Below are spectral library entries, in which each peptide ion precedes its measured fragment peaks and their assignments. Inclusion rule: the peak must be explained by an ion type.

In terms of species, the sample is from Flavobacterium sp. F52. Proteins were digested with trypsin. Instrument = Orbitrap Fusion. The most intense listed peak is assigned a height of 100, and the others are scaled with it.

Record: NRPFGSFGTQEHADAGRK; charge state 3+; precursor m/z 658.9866
<mz>254.12</mz><i>10</i> b(2)-NH3;
<mz>377.70</mz><i>62</i> y(7)++;
<mz>431.28</mz><i>29</i> y(4);
<mz>482.74</mz><i>20</i> b(9)++;
<mz>546.30</mz><i>21</i> y(5);
<mz>546.77</mz><i>11</i> b(10)++;
<mz>572.29</mz><i>11</i> b(5);
<mz>576.77</mz><i>10</i> y(11)-NH3++;
<mz>585.29</mz><i>16</i> y(11)++;
<mz>617.34</mz><i>88</i> y(6);
<mz>642.30</mz><i>11</i> b(6)-NH3;
<mz>652.98</mz><i>42</i> precursor-H2O+++;
<mz>653.31</mz><i>65</i> precursor-NH3+++;
<mz>653.65</mz><i>100</i> precursor-NH3+++ iso1;
<mz>679.81</mz><i>49</i> b(12)++;
<mz>702.34</mz><i>11</i> y(13)++;
<mz>706.33</mz><i>12</i> b(13)-H2O++;
<mz>715.33</mz><i>32</i> b(13)++;
<mz>754.39</mz><i>32</i> y(7);
<mz>772.84</mz><i>21</i> b(14)++;
<mz>852.91</mz><i>39</i> y(16)++;
<mz>863.42</mz><i>34</i> b(8);
<mz>946.45</mz><i>20</i> b(9)-H2O;
<mz>964.47</mz><i>15</i> b(9)
ID confidence: very strong

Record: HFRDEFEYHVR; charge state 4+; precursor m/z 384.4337
<mz>206.13</mz><i>5</i> y(3)++;
<mz>274.19</mz><i>39</i> y(2);
<mz>277.12</mz><i>6</i> int(EF);
<mz>278.64</mz><i>7</i> b(4)++;
<mz>285.13</mz><i>7</i> b(2);
<mz>343.16</mz><i>30</i> b(5)++;
<mz>394.22</mz><i>17</i> y(3)-NH3;
<mz>411.24</mz><i>100</i> y(3);
<mz>416.69</mz><i>34</i> b(6)++;
<mz>421.18</mz><i>6</i> b(9)+++;
<mz>466.55</mz><i>6</i> y(10)+++;
<mz>481.21</mz><i>42</i> b(7)++;
<mz>539.23</mz><i>13</i> b(4)-NH3;
<mz>547.75</mz><i>8</i> y(8)++;
<mz>548.25</mz><i>31</i> int(FRDE);
<mz>562.75</mz><i>5</i> b(8)++;
<mz>574.31</mz><i>62</i> y(4);
<mz>617.28</mz><i>9</i> y(9)-NH3++;
<mz>657.31</mz><i>7</i> a(5);
<mz>685.30</mz><i>28</i> b(5);
<mz>703.35</mz><i>8</i> y(5);
<mz>832.37</mz><i>11</i> b(6);
<mz>961.42</mz><i>14</i> b(7);
<mz>962.42</mz><i>17</i> b(7) iso1
ID confidence: very strong

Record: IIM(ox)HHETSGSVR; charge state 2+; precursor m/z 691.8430
<mz>374.21</mz><i>4</i> b(3);
<mz>505.24</mz><i>12</i> y(9)++;
<mz>505.28</mz><i>12</i> y(5);
<mz>546.76</mz><i>5</i> y(10)-CH4SO++;
<mz>569.75</mz><i>5</i> y(10)-H2O++;
<mz>578.76</mz><i>23</i> y(10)++;
<mz>584.33</mz><i>4</i> b(5)-CH4SO;
<mz>603.30</mz><i>4</i> y(11)-CH4SO++;
<mz>606.32</mz><i>13</i> y(6);
<mz>626.30</mz><i>2</i> y(11)-H2O++;
<mz>635.29</mz><i>4</i> y(11)++;
<mz>648.33</mz><i>4</i> b(5);
<mz>659.84</mz><i>100</i> precursor-CH4SO++;
<mz>682.85</mz><i>5</i> precursor-H2O++;
<mz>683.34</mz><i>15</i> precursor-NH3++;
<mz>735.35</mz><i>12</i> y(7);
<mz>777.37</mz><i>4</i> b(6);
<mz>855.39</mz><i>2</i> y(8)-NH3;
<mz>872.42</mz><i>24</i> y(8);
<mz>1009.48</mz><i>7</i> y(9);
<mz>1092.51</mz><i>2</i> y(10)-CH4SO
ID confidence: very strong

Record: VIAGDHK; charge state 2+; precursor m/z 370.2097
<mz>266.16</mz><i>5</i> y(2)-H2O;
<mz>284.17</mz><i>7</i> y(2);
<mz>310.11</mz><i>2</i> int(GDH);
<mz>381.15</mz><i>12</i> int(AGDH);
<mz>381.19</mz><i>1</i> y(3)-H2O;
<mz>399.20</mz><i>2</i> y(3);
<mz>438.21</mz><i>1</i> y(4)-H2O;
<mz>456.22</mz><i>6</i> y(4);
<mz>456.24</mz><i>3</i> b(5);
<mz>509.25</mz><i>15</i> y(5)-H2O;
<mz>527.26</mz><i>100</i> y(5);
<mz>622.33</mz><i>6</i> y(6)-H2O;
<mz>640.34</mz><i>35</i> y(6)
ID confidence: strong